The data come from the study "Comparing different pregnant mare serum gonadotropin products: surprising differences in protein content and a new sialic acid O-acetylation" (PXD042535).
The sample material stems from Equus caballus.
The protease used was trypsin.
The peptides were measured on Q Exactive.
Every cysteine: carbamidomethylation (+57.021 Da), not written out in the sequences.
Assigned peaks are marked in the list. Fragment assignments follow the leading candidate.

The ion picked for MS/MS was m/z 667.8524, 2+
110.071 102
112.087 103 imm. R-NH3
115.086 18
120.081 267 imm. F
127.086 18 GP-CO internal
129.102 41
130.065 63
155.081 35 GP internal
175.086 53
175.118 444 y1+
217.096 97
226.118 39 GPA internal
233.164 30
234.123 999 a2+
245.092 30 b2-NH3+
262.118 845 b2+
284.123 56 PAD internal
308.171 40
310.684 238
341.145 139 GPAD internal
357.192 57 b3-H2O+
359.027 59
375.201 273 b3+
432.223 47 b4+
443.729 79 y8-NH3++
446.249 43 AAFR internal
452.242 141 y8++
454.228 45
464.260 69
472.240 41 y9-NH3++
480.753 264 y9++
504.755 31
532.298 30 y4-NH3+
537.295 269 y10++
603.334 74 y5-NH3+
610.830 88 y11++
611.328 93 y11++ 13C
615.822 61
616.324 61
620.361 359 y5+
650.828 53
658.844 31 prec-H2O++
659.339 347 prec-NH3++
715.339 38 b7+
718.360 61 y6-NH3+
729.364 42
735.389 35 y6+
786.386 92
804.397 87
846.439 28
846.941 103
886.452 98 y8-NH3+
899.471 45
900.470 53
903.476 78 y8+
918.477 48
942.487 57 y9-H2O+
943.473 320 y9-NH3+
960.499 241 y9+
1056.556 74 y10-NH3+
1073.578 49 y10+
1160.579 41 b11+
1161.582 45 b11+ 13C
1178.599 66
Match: NFIGPADAAFRR (confident, 99%)
Modifications: none
Formula: C60H91N19O16
Monoisotopic mass: 1333.6891 Da
Error: +0.8 ppm
Cleavages seen: 7 of 11
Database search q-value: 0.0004
Source protein: Hemopexin (HPX, F6X1I8)
Taxon: Equus caballus
Observed mass: 1333.690 Da
Order taken from the database: P5-A6, A8-R11